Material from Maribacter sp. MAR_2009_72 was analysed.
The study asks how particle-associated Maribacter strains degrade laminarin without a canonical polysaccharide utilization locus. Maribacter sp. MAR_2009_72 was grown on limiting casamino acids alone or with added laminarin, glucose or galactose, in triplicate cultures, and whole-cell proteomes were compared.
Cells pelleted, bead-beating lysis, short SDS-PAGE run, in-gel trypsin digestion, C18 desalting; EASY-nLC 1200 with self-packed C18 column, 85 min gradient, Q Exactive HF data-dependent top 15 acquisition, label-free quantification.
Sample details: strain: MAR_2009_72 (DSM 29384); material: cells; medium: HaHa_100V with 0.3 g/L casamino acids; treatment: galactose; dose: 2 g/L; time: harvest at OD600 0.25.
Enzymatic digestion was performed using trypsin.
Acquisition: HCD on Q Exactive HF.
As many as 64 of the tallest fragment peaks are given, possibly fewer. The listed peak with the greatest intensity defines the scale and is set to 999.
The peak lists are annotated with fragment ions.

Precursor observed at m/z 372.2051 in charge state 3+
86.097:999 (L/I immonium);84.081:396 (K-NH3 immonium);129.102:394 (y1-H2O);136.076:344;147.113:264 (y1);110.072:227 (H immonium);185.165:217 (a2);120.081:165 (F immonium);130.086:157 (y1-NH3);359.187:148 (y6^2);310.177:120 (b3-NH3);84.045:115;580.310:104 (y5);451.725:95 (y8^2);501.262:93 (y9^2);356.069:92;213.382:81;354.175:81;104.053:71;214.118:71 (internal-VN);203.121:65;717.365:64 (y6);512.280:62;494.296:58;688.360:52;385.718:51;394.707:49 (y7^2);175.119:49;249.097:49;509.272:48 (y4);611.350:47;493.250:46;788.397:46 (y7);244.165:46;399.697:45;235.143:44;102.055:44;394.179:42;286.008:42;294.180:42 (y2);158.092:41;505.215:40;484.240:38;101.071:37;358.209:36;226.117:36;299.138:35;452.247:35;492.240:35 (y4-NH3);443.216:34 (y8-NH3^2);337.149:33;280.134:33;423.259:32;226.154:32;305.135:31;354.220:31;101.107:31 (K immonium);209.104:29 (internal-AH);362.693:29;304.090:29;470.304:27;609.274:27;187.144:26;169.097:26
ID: IVNAHANTFK 0.99
Elemental formula: C50H79N15O14; Calculated monoisotopic mass: 1113.5931 Da; Mass error: +0.3 ppm; Intensity explained: 64%; Bond coverage: 8 of 9; Precursor neutral mass: 1113.593 Da; Order not shown by the fragments: N7-T8